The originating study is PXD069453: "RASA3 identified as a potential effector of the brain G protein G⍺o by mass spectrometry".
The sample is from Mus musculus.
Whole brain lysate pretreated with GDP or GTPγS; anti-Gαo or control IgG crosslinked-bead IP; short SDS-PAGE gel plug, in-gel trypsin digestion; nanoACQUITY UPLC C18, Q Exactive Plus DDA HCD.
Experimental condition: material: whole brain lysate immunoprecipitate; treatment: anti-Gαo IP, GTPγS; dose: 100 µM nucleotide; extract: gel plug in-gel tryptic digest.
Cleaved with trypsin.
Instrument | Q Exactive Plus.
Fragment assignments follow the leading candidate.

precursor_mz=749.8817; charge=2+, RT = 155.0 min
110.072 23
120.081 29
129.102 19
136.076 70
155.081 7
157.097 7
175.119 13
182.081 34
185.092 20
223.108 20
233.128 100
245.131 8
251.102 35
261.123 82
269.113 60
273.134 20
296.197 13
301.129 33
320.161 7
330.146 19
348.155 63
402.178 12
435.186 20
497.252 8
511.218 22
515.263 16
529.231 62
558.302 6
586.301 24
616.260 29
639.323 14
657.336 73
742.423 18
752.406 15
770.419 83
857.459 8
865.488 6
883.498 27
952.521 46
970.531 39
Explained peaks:
m/z 182.08: y1
m/z 269.11: y2
m/z 529.23: y4
m/z 616.26: y5
m/z 301.13: b2
m/z 402.18: b3
m/z 515.26: b4
m/z 586.30: b5
m/z 657.34: b6
m/z 770.42: b7
m/z 883.50: b8
m/z 970.53: b9
m/z 251.10: y2-H2O
m/z 511.22: y4-H2O
m/z 497.25: b4-H2O
m/z 639.32: b6-H2O
m/z 320.16: b6-H2O++
m/z 752.41: b7-H2O
m/z 865.49: b8-H2O
m/z 952.52: b9-H2O
m/z 273.13: a2
m/z 558.30: a5
m/z 742.42: a7
m/z 157.10: int. SP-CO
m/z 185.09: int. SP
m/z 233.13: int. PY-CO
m/z 261.12: int. PY
m/z 330.15: int. SPY-H2O
m/z 348.16: int. SPY
m/z 435.19: int. SPYS
m/z 110.07: imm(H)
m/z 136.08: imm(Y)
ID: HYTIAALLSPYSY (confident, 99%)
Mods: none
Formula: C72H103N15O20
Intensity explained: 90%
Backbone bonds with an ion: 10 of 12
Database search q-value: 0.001
Stretches of unproven order: H1-Y2, P10-Y11